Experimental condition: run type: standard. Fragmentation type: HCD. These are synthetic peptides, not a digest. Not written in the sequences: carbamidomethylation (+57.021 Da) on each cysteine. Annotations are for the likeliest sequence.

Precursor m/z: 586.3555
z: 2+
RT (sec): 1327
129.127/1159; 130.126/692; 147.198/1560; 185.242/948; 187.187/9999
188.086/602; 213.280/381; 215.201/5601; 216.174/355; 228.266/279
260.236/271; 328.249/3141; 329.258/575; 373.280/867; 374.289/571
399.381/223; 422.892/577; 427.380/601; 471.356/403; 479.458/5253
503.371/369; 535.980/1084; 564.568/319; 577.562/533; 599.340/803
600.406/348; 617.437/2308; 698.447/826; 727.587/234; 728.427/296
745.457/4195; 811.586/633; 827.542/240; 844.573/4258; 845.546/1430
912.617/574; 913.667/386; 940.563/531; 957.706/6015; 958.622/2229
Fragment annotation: 940.563 y8-NH3
Peptide call: TILVKNENIK - tentative